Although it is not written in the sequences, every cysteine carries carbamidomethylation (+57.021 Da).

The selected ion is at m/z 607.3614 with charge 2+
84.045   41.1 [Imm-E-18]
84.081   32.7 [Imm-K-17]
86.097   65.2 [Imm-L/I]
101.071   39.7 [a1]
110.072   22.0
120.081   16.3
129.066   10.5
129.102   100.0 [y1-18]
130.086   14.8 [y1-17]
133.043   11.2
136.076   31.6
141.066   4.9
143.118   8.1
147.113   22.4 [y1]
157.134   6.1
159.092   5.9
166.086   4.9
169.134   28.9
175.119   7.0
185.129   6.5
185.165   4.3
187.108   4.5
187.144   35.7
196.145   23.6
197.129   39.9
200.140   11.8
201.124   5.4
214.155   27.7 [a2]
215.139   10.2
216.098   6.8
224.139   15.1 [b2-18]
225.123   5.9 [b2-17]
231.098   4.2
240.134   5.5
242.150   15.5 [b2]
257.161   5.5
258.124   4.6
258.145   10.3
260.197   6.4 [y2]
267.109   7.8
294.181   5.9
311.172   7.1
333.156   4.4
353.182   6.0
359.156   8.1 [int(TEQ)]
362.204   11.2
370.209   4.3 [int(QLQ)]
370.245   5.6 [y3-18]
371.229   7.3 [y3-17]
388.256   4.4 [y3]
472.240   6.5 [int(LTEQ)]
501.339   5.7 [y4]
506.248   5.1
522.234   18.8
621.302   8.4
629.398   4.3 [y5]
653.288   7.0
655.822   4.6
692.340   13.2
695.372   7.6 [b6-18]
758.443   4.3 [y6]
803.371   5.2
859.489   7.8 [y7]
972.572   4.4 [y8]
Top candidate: QLLTEQLQIK
ID confidence: high, 99%
PTMs: none
Elemental formula: C54H96N14O17
Precursor error: +0.4 ppm
Intensity explained: 51%
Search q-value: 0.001
Observed mass: 1212.708 Da
Residues the ladder does not order: Q1-L2

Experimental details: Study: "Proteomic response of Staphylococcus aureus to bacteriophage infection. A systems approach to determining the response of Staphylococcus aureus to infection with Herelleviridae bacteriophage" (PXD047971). The sample under study is from Staphylococcus aureus. The sample: strain: SA191REV (sequence type 239); material: cells; medium: LB. The protease used was trypsin. Analysis was carried out on Q Exactive HF.